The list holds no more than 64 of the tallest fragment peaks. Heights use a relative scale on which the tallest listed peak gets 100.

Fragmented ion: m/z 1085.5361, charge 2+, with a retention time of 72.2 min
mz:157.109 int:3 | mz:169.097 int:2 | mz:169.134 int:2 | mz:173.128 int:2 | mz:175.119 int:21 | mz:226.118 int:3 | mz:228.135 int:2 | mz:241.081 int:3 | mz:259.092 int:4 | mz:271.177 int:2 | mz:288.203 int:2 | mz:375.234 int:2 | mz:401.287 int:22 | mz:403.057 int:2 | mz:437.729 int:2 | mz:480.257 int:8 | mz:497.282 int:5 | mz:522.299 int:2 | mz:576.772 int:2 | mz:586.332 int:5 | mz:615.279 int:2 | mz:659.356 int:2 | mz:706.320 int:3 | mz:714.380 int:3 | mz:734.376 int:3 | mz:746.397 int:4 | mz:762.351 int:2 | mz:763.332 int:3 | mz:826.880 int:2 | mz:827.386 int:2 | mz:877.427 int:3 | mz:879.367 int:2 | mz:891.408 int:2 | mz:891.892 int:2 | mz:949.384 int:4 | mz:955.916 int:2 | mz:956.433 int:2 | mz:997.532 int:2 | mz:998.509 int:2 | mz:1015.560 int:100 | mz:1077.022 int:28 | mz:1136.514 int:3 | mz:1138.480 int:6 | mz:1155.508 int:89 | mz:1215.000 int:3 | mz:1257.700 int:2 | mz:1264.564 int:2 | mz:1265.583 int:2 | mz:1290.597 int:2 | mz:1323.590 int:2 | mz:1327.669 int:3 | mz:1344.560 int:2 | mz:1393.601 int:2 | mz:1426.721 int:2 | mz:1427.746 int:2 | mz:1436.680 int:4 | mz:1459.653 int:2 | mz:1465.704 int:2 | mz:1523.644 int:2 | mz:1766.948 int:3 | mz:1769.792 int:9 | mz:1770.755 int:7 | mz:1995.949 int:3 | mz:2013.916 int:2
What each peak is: {"y1": 175.119, "y2": 288.203, "y3": 401.287, "y9": 1015.560, "b10": 1155.508, "b12": 1323.590, "b13": 1436.680, "b16": 1769.792, "b18": 1995.949, "y1-H2O": 157.109, "y2-NH3": 271.177, "b10-NH3": 1138.480, "precursor-NH3(2+)": 1077.022, "internal PA": 169.097, "internal PAISMD": 615.279}
Match: RSQMTTSFTDPAISMDLLR
Match confidence: 90%
PTMs: none
Calculated mass: 2169.0558 Da
Precursor error: +0.8 ppm
Bond coverage: 6 of 18
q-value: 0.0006
Protein match: Deoxynucleotidyltransferase terminal-interacting protein 1 (Dnttip1, Q99LB0)
Protein positions: 53-71
Taxon: Mus musculus

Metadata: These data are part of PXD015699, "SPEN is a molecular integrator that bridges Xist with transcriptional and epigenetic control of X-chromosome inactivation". Biological source: Mus musculus. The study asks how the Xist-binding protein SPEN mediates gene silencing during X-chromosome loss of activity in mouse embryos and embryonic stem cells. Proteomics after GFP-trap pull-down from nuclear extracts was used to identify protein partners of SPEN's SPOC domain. The sample: material: nuclear extract; extract: GFP-trap immunoprecipitate. Enzymatic digestion was performed using trypsin. Run on Q Exactive HF-X, fragmented with HCD.